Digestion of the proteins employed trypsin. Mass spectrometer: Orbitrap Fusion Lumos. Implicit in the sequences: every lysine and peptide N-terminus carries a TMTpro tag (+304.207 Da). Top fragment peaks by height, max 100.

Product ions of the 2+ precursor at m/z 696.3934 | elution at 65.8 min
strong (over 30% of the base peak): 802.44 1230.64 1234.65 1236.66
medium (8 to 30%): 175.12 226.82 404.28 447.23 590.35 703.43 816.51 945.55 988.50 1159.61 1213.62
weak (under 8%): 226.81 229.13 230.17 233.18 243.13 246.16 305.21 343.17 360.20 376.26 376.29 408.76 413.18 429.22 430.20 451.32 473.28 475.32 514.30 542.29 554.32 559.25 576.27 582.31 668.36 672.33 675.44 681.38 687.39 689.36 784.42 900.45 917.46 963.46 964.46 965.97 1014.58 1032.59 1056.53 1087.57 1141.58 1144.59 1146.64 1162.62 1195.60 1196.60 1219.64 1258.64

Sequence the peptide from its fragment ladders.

At charge 2+, a precursor m/z of 696.3934 gives a neutral mass of 1390.772 Da.

y series (read from the C-terminus; start 19.018, water plus a proton):
y1 175.12: +156.10 = R
y2 246.16: +71.04 = A
y3 360.20: +114.04 = N
y4 447.23: +87.03 = S
y5 576.27: +129.04 = E
y6 689.36: +113.09 = L/I
y7 802.44: +113.08 = L/I
y8 917.46: +115.02 = D
y9 988.50: +71.04 = A
From the last y ion to the intact peptide (MH+): 403.28 = V with the terminal +304.21

Start at 1.007 (a proton) and follow the b series from the N-terminus:
b1 404.28: +403.27 = V with the terminal +304.21
b2 475.32: +71.04 = A
b3 590.35: +115.03 = D
b4 703.43: +113.08 = L/I
b5 816.51: +113.08 = L/I
b6 945.55: +129.04 = E
b7 1032.59: +87.04 = S
b8 1146.64: +114.05 = N
End of the b ladder to MH+ - H2O: 227.13 = a gap that could be A + R, or L/I + N, or Q + V

The matched sequence, VADILESNAR, has a theoretical mass of 1390.774 Da. The mass differences alone cannot distinguish L from I.

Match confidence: near certain, 99%
Peak identities: 802.44 is y(7); 590.35 is b(3); 988.50 is y(9); 447.23 is y(4); 703.43 is b(4); 404.28 is b(1); 175.12 is y(1); 816.51 is b(5); 945.55 is b(6); 917.46 is y(8); 376.29 is a(1); 687.39 is prec-H2O(2+); 689.36 is y(6); 305.21 is cleaved tag; 343.17 is y(3)-NH3; 475.32 is b(2); 576.27 is y(5); 430.20 is y(4)-NH3; 1032.59 is b(7); 246.16 is y(2); 900.45 is y(8)-NH3; 1146.64 is b(8); 672.33 is y(6)-NH3; 243.13 is internal LE; 360.20 is y(3); 429.22 is y(4)-H2O; 559.25 is y(5)-NH3; 784.42 is y(7)-H2O; 229.13 is y(2)-NH3; 675.44 is a(4); 1014.58 is b(7)-H2O